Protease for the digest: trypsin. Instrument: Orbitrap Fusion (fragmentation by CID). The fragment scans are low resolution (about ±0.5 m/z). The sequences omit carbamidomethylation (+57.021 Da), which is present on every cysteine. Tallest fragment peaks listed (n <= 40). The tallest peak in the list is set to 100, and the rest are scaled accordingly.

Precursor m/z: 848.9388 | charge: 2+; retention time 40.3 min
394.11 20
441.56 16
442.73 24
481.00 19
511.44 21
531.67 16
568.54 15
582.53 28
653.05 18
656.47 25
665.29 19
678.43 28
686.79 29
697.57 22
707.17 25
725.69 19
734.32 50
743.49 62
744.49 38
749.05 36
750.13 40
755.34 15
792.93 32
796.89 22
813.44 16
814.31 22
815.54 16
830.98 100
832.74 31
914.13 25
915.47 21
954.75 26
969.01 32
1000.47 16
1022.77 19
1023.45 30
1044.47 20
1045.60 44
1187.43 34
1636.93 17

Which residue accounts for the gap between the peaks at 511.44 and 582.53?
The difference is 71.09, which corresponds to alanine (A), residue mass 71.04.

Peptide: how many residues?
Residues: 18.

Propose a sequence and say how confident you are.
EAPAAAAAETASPSTVPR
Chance of being right: 0.99

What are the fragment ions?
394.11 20 ?
441.56 16 ?
442.73 24 ?
481.00 19 ?
511.44 21 b6
531.67 16 ?
568.54 15 ?
582.53 28 b7
653.05 18 ?
656.47 25 y6
665.29 19 y14^2+
678.43 28 ?
686.79 29 ?
697.57 22 ?
707.17 25 ?
725.69 19 ?
734.32 50 ?
743.49 62 y7
744.49 38 y7 iso1
749.05 36 y16^2+
750.13 40 ?
755.34 15 ?
792.93 32 ?
796.89 22 ?
813.44 16 ?
814.31 22 y8
815.54 16 ?
830.98 100 ?
832.74 31 ?
914.13 25 ?
915.47 21 y9
954.75 26 b11
969.01 32 ?
1000.47 16 ?
1022.77 19 ?
1023.45 30 b12-H2O
1044.47 20 y10
1045.60 44 ?
1187.43 34 ?
1636.93 17 ?

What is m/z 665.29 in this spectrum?
It is y14^2+ at m/z 665.29: the last 14 residues (AAAAETASPSTVPR), charge 2+.